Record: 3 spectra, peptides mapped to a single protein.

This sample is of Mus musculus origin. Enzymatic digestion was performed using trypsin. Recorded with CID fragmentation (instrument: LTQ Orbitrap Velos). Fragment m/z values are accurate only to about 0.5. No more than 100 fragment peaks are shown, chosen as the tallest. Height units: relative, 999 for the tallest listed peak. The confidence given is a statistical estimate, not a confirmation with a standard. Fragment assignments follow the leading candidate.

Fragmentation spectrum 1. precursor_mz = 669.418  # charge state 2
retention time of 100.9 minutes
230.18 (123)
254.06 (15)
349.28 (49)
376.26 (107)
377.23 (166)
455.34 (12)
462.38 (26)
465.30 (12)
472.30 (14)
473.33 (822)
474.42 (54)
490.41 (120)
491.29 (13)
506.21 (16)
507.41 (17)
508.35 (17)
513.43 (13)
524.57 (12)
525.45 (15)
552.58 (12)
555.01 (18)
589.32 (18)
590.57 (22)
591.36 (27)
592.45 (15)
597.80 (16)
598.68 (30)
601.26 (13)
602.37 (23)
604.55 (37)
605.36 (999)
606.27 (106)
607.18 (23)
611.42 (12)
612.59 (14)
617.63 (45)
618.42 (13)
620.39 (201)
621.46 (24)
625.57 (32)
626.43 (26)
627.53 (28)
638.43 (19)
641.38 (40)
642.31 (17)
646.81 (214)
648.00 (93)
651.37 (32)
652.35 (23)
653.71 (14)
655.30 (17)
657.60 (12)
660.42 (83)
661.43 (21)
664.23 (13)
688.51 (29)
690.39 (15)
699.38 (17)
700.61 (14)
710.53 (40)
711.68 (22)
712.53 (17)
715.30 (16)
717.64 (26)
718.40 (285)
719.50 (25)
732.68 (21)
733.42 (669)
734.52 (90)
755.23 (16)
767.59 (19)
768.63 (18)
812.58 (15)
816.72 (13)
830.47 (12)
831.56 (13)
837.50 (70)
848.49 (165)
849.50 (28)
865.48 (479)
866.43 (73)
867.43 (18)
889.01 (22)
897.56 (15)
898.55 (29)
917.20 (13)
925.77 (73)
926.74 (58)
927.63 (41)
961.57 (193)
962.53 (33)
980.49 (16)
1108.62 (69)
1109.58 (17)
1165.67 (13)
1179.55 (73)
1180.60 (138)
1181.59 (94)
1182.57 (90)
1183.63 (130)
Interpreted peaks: y1 +K(+229.16) at 376.26, y2 +P at 473.33, y3 +F at 620.39, y4 +L at 733.42, y5 +D at 848.49, y6 +L at 961.57, b1 +(+229.16)-F at 377.23, b2 +L at 490.41, b3 +D at 605.36, b4 +L at 718.40, b5 +F at 865.48, b6 +P at 962.53, y3-H2O at 602.37, a1 at 349.28, a2 at 462.38, a5 at 837.50, prec-H2O^2 at 660.42, y2 M+1 at 474.42, b2 M+1 at 491.29, b3 M+1 at 606.27, y3 M+1 at 621.46, b4 M+1 at 719.50, y4 M+1 at 734.52, y5 M+1 at 849.50, b5 M+1 at 866.43
Assignment: (+229.16)-FLDLFPK(+229.16), probability 99%

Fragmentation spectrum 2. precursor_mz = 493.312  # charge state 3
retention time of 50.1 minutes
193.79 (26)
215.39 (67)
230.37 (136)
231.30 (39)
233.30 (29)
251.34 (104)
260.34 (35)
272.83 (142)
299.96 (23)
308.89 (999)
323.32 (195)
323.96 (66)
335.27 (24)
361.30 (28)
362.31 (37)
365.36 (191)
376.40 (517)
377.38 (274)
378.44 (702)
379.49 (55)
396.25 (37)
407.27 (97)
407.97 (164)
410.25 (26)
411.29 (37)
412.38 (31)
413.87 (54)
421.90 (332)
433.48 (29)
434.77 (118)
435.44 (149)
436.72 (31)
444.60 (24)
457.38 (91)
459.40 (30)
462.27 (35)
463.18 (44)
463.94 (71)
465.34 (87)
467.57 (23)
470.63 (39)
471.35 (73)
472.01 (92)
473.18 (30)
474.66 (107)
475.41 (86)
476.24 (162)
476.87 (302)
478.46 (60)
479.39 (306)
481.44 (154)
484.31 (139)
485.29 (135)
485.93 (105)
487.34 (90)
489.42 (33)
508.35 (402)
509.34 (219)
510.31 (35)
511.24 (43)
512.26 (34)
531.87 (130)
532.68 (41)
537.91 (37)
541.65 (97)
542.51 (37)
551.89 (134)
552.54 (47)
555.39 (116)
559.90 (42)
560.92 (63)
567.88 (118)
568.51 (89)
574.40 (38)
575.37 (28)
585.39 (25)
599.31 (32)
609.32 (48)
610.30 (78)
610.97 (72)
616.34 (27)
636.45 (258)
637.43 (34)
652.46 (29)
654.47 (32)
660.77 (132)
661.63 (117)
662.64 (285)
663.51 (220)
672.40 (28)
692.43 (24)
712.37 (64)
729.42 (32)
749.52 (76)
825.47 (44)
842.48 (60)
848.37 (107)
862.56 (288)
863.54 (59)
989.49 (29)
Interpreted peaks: y1 +K(+229.16) at 376.40, y3 +FL at 636.45, y4 +L at 749.52, y5 +L at 862.56, b2^2 +(+229.16)-RD at 251.34, b3 +D at 616.34, b3^2 at 308.89, b4 +L at 729.42, b4^2 at 365.36, b5 +L at 842.48, b5^2 at 421.90, b6 +F at 989.49, b7^2 +L at 551.89, b2-NH3 at 484.31, y3 M+1 at 637.43, y5 M+1 at 863.54
Assignment: (+229.16)-RDDLLFLK(+229.16), probability 99%

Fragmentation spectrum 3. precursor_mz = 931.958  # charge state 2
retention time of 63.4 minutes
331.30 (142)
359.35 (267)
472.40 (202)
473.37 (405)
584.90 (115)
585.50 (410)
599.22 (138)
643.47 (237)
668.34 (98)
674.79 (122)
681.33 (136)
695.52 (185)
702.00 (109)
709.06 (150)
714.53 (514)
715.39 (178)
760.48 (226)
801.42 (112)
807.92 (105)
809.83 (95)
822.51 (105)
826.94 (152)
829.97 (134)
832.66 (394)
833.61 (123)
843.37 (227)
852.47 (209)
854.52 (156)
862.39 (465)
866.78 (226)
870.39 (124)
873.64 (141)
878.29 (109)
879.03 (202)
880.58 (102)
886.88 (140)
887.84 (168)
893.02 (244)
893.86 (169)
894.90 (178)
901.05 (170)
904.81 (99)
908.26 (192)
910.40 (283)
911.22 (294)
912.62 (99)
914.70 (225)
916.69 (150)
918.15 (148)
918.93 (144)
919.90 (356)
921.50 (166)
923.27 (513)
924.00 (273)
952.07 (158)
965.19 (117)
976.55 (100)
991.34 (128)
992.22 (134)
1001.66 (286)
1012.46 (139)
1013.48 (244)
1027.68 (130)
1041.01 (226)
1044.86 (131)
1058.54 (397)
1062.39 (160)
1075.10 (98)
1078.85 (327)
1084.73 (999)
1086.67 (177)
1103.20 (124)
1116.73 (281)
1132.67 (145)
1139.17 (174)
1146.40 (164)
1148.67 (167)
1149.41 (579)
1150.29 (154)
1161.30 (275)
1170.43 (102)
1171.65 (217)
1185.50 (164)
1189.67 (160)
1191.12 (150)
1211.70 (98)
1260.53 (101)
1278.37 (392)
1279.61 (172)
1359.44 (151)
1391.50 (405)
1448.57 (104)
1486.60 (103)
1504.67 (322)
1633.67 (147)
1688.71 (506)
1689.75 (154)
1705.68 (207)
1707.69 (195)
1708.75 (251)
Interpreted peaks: y7 at 862.39, y8 +E at 991.34, y9 +A at 1062.39, y10 +S at 1149.41, y11 +E at 1278.37, y12 +I at 1391.50, y13 +L at 1504.67, b1 +(+229.16)-E at 359.35, b2 +L at 472.40, b3 +I at 585.50, b4 +E at 714.53, b5 +S at 801.42, b7 +AE at 1001.66, b8 +G at 1058.54, b9 +I at 1171.65, b13 at 1688.71, y11-H2O at 1260.53, b6-H2O at 854.52, a1 at 331.30, b11 or y13-H2O at 1486.60, prec-H2O^2 at 923.27, b4 M+1 at 715.39, y10 M+1 at 1150.29, b13 M+1 at 1689.75
Assignment: (+229.16)-ELIESAEGIC(+125.05)SSDR, probability 99%

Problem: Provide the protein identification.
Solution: E3 ubiquitin-protein ligase RNF213 (Rnf213, E9Q555).